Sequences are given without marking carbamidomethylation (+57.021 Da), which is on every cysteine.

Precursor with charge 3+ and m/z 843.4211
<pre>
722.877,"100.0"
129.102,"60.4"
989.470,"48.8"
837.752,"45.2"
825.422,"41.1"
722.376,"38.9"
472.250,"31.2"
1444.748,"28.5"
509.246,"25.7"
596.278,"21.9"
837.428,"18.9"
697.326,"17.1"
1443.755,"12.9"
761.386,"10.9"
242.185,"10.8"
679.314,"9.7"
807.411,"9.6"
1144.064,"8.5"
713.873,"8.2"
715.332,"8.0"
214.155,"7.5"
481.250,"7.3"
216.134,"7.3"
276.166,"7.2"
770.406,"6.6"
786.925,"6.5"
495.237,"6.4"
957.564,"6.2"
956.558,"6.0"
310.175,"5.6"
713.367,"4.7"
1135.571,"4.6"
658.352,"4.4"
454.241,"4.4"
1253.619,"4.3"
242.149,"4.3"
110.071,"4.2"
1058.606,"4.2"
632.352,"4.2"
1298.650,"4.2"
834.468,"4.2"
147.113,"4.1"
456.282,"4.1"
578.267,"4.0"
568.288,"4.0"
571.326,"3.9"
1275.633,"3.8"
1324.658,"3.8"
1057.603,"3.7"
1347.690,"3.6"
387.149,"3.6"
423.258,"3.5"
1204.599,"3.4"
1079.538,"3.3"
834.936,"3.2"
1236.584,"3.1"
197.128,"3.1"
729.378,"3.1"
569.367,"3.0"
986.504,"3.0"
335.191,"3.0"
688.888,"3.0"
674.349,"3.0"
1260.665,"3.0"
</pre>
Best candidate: QLEADNRQQGIASKPMAEVGETR
Reliability: very likely, 90%
Mods: none
Elemental formula: C103H174N34O38S
Error: -1.4 ppm
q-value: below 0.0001
Residues whose order the peaks leave open: Q1-L2, A4-D5, N6-I11, S13-K14, P15-M16, A17-E21, T22-R23
Annotated peaks:
m/z 214.155: a2
m/z 242.149: b2
m/z 276.166: y2
m/z 495.237: y9++
m/z 761.386: y7
m/z 770.406: b14++
m/z 837.752: p-NH3+++
m/z 986.504: y18++
m/z 989.470: y9
m/z 1079.538: y20++
m/z 1144.064: y21++
m/z 1204.599: y11
m/z 1236.584: b11-NH3
m/z 1253.619: b11
m/z 1275.633: y12
m/z 1324.658: b12
Apparently also in the isolation window: LKPSSDTPTHVVLYK (2+, m/z 842.97): y1 147.113, b2 242.185, y2 310.175, y3 423.258, b7 729.378, y8 956.558, y9 1057.603, y13 1443.755

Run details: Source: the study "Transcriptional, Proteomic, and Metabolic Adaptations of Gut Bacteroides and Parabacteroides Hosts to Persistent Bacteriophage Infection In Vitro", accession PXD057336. The peptides result from digestion with trypsin. These are HCD spectra acquired on Orbitrap Exploris 480.